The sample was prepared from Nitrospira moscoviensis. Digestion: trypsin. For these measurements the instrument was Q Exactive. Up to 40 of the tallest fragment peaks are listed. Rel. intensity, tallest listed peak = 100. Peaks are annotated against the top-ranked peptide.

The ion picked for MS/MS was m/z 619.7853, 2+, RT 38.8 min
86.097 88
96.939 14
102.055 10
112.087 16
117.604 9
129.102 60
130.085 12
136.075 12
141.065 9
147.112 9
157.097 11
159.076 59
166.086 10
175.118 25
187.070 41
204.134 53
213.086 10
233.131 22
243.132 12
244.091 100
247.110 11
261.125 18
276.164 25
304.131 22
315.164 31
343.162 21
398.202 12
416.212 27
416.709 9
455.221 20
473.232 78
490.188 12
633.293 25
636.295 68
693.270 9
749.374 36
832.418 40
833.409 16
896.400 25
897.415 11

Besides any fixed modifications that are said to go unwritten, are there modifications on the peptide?
Yes, it has oxidation on M5.

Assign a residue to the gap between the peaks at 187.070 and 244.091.
A residue mass of 57.021, that of glycine (G), matches the observed gap of 57.021.

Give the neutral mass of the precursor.
Subtract 1.00728 from the m/z and multiply the result by 2: 1237.556 Da.

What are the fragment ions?
244.091 b3, 86.097 immonium L/I, 473.232 y5, 636.295 y6, 129.102 y1-18, 159.076 a2, 204.134 y2, 187.070 b2, 832.418 y8-64, 749.374 y7, 315.164 a4, 416.212 y4, 233.131 internal M[+15.9949]I-28, 304.131 internal GVM[+15.9949], 343.162 b4, 455.221 y5-18, 261.125 internal M[+15.9949]I, 398.202 y4-18, 136.075 immonium Y, 490.188 b5, 130.085 y1-17, 247.110 internal VM[+15.9949], 157.097 internal GV, 213.086 internal PD, 147.112 y1

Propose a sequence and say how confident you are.
DAGVM[+15.9949]IYGPDGK (0.99)

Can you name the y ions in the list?
y1, y2, y4, y5, y6 and y7.